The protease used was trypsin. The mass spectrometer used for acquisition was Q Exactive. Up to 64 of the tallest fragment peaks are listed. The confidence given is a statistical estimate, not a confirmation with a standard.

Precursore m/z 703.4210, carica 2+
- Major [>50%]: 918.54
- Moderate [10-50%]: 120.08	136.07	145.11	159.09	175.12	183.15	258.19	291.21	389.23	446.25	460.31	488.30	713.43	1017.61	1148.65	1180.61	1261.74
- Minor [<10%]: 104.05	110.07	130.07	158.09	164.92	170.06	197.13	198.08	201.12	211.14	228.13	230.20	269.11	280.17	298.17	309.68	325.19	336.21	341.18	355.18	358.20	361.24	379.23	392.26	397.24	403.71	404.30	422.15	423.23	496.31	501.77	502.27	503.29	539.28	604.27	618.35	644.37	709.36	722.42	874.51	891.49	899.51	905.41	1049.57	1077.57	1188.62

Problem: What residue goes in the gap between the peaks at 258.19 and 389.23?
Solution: The two peaks differ by 131.04; this matches methionine (M), residue mass 131.04.

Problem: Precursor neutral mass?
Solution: The value is 1404.827 Da, the product of (m/z − 1.00728) and 2.

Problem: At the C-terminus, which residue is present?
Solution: R (arginine).

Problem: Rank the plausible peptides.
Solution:
* [+144.1021]-LMVPVTVVFTR, 99%

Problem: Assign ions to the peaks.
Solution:
  175.12 y1
  423.23 y3
  722.42 y6
  918.54 y8
  1017.61 y9
  1148.65 y10
  258.19 b1
  389.23 b2
  488.30 b3
  158.09 y1-NH3
  230.20 a1
  361.24 a2
  460.31 a3
  280.17 int PVT-H2O
  298.17 int PVT
  397.24 int VPVT
  496.31 int PVTVV
  104.05 M immonium
  120.08 F immonium
  145.11 whole tag

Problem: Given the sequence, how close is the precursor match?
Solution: Against the calculated m/z of 703.4215, the error is -0.7 ppm.